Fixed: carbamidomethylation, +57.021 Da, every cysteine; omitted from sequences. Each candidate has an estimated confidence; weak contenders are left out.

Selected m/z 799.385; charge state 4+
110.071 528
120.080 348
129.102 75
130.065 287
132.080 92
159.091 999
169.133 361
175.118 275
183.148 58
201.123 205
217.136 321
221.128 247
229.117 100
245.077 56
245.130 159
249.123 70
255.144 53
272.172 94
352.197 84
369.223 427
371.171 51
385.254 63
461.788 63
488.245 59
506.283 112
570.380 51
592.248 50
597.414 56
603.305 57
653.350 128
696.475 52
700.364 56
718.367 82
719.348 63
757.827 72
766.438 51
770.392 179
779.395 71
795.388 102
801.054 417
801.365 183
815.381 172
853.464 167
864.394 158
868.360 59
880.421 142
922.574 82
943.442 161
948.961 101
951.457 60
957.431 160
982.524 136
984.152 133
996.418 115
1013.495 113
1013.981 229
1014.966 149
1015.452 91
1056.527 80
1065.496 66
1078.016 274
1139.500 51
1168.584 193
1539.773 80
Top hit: DLISDRN(deam)KSHEGTSGEWIWESLFHPPR (medium, 80%)
Measured neutral mass: 3193.511 Da
Marked peaks: 110.07 imm. H; 120.08 imm. F; 159.09 imm. W; 175.12 y1; 201.12 a2; 229.12 b2; 245.13 y4-NH3^2; 255.14 y2-NH3; 272.17 y2; 352.20 y3-NH3; 369.22 y3; 506.28 y4; 653.35 y5; 700.36 b6; 766.44 y6; 815.38 b7; 853.46 y7; 864.39 b16^2; 957.43 b17^2; 1013.50 b9-NH3; 1013.98 b18^2; 1168.58 y9

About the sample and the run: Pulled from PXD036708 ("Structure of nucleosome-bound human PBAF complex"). The sample under study is from Homo sapiens. The sample: strain: Expi293F; material: purified recombinant PBAF complex bound to acetylated nucleosome; treatment: DSS cross-linking with ADP-BeF3. The protease used was trypsin. Acquired on Q Exactive with HCD.